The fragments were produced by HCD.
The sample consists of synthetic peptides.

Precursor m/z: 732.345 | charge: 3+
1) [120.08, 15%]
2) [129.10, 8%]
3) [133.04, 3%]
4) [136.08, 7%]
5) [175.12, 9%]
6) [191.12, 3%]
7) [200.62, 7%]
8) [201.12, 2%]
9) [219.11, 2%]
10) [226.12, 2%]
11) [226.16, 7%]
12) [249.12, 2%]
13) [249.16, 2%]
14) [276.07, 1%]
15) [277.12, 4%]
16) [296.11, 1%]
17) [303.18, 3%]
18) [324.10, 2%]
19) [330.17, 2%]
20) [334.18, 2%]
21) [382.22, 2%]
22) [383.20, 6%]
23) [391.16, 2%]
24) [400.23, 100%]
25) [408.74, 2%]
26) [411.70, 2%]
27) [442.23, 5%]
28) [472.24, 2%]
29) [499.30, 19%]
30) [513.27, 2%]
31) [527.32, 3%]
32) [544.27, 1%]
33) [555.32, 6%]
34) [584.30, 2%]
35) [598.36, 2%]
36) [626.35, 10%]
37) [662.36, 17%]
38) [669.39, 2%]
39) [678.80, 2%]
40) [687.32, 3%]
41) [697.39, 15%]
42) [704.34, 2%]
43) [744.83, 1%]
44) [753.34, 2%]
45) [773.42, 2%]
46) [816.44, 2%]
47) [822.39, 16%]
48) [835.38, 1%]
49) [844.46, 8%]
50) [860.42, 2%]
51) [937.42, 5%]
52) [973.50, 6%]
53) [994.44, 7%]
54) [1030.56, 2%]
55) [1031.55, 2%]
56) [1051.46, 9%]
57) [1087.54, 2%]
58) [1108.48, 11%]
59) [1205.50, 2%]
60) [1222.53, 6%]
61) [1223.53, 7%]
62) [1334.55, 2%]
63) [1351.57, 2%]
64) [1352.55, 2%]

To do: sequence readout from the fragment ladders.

The precursor ion at m/z 732.345 carries charge 3+, so its neutral mass is 2194.013 Da.

Start at 19.018 (water plus a proton) and follow the y series from the C-terminus:
y1 175.12: +156.10 = R
y2 303.18: +128.06 = Q
y3 400.23: +97.05 = P
y4 499.30: +99.07 = V
y5 662.36: +163.06 = Y
y6 822.39: +160.03 = C(+57.02)
y7 937.42: +115.03 = D
y8 994.44: +57.02 = G
y9 1051.46: +57.02 = G
y10 1108.48: +57.02 = G
y11 1222.53: +114.05 = N
y12 1351.57: +129.04 = E
Mass difference, last y ion to MH+: 843.45 = a gap, left open

Take a proton (1.007) as the start and read the b series from the N-terminus:
b2 226.16: +225.15 = a gap (could be K + P, in either order)
b4 442.23: +216.07 = a gap (could be D + T, or E + S, in either order)
b5 555.32: +113.09 = L/I
b6 626.35: +71.03 = A
b7 697.39: +71.04 = A
b8 844.46: +147.07 = F
b9 973.50: +129.04 = E
b10 1087.54: +114.04 = N

Partial sequence: {225.15}{216.07}LAAFENGGGDC[Carbamidomethyl]YVPQR. L stands for leucine or isoleucine, which have the same mass.

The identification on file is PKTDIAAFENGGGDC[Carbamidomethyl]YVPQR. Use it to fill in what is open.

The gap of 225.15 is PK, calculated 225.148.
The gap of 216.07 is TD, calculated 216.075.
Calculated mass 2194.011 Da; observed 2194.013 Da.

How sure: very high, 99%
Fragment ions:
mz,ion
175.12,y1
303.18,y2
400.23,y3
200.62,y3++
499.30,y4
662.36,y5
822.39,y6
411.70,y6++
937.42,y7
994.44,y8
1051.46,y9
1108.48,y10
1222.53,y11
1351.57,y12
226.16,b2
442.23,b4
555.32,b5
626.35,b6
697.39,b7
844.46,b8
973.50,b9
1087.54,b10
544.27,b10++
687.32,b14++
382.22,y3-H2O
383.20,y3-NH3
1205.50,y11-NH3
1334.55,y12-NH3
678.80,b14-NH3++
527.32,a5
598.36,a6
669.39,a7
191.12,int(AF-CO)
219.11,int(AF)
226.12,int(PQ)
249.12,int(FE-CO)
276.07,int(DC[Carbamidomethyl])
277.12,int(FE)
296.11,int(C[Carbamidomethyl]Y-CO)
324.10,int(C[Carbamidomethyl]Y)
330.17,int(TDI)
391.16,int(FEN)
120.08,imm. F
133.04,imm. C(cam)
136.08,imm. Y
1223.53,y11 isotope